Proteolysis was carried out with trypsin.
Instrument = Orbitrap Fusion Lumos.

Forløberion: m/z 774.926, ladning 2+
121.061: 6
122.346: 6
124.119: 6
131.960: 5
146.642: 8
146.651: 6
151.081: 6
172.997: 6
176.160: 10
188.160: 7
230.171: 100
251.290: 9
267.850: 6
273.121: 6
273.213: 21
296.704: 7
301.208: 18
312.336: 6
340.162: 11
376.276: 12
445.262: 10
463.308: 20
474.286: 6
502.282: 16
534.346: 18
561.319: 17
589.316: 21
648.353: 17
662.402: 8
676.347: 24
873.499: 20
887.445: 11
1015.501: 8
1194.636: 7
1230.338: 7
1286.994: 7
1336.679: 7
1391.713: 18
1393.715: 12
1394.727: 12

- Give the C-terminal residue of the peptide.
  K, that is, lysine.

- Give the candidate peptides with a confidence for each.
  [+229.1629]-ASGGSSPNQASK[+229.1629] 99%

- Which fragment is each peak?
  376.28 y1 +K[+229.1629]; 463.31 y2 +S; 534.35 y3 +A; 662.40 y4 +Q; 873.50 y6 +PN; 301.21 b1 +[+229.1629]-A; 445.26 b3 +SG; 502.28 b4 +G; 589.32 b5 +S; 676.35 b6 +S; 887.45 b8 +PN; 1015.50 b9 +Q; 273.21 a1; 474.29 a4; 561.32 a5; 648.35 a6; 340.16 internal PNQ; 230.17 cleaved tag

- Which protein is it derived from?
  Synapsin-3 (Syn3, Q8JZP2), residues 489 to 500.

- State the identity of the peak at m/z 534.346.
  m/z 534.346 is due to y3, that is, the last 3 residues (ASK), charge 1+.

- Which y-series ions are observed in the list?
  y1, y2, y3, y4 and y6.

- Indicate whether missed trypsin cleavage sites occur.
  It has none.